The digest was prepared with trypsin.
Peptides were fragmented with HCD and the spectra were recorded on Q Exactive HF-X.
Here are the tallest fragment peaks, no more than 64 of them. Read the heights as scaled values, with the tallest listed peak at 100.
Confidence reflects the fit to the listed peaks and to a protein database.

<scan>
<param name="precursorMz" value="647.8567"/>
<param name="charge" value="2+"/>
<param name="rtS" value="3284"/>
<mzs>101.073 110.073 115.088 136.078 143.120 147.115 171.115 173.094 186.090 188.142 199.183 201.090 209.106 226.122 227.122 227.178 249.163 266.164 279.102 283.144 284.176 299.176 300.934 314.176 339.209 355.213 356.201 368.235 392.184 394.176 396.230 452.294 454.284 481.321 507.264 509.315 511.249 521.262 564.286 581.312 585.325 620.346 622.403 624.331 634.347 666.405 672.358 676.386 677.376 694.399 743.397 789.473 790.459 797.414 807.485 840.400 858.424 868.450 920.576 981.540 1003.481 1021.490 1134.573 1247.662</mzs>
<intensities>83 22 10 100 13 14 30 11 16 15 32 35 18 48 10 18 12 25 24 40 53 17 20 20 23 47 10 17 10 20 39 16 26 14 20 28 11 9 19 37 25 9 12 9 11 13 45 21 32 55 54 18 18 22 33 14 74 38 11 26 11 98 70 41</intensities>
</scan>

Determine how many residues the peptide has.
Number of residues: 12.

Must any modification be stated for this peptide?
No modifications to list.

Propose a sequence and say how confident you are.
EAIIAYLEGSTK - 0.98

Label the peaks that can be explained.
147.115 y1
521.262 y5
634.347 y6
797.414 y7
868.450 y8
981.540 y9
201.090 b2
314.176 b3
173.094 a2
136.078 imm Y
Another precursor seems to contribute: LGQGPQIIIYDASMVAHK, 3+, precursor 647.69. Ions: b2 171.115, y2 284.176, b3 299.176, y3 355.213, y4 454.284, b6 581.312, y5 585.325, y6 672.358, b7 694.399, y7 743.397, b8 807.485, y8 858.424, y9 1021.490, y10 1134.573, y11 1247.662